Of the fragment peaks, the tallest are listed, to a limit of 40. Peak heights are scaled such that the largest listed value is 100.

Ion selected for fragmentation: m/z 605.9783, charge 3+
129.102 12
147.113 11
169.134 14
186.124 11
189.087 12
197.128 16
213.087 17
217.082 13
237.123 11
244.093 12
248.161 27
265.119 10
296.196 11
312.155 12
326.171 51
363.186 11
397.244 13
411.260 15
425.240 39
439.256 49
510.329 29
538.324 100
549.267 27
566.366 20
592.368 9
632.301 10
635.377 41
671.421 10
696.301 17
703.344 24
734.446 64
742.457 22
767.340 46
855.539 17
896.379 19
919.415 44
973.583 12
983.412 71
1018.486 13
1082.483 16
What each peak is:
y1	147.113
y2	248.161
y3	363.186
y4	549.267
y5	696.301
y6	767.340
y7	896.379
y8	983.412
y9	1082.483
b2	197.128
b3	312.155
b4	425.240
b5	538.324
b6	635.377
b7	734.446
y1-H2O	129.102
y5-CH4SO	632.301
y6-CH4SO	703.344
y8-CH4SO	919.415
y9-CH4SO	1018.486
a2	169.134
a4	397.244
a5	510.329
internal-SE-CO	189.087
internal-PD	213.087
internal-SE	217.082
internal-PVV	296.196
internal-PDL	326.171
internal-PDLI	439.256
Ranked matches:
1. VPDLIPVVSEAM[+15.9949]WDTK (prob. 99%)
Explained intensity: 85%
Bonds covered: 14 of 15
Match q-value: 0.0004
Protein: Elongation factor 3 (SMACR_03040, A0A8S8ZNZ7)
Residues: 174-189
Taxon: Sordaria macrospora

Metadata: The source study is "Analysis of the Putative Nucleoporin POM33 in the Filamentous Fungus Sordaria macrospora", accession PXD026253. The sample under study is from Sordaria macrospora. Sample conditions: material: mycelium; medium: biomalt maize medium (BMM), liquid; time: 3 days growth; extract: anti-TagRFP-T pulldown, in-gel tryptic digest. Proteins were digested with trypsin. The instrument in this experiment was Q Exactive HF. The peak lists were processed by MaxQuant, which moves fragments of known charge to their 1+ m/z.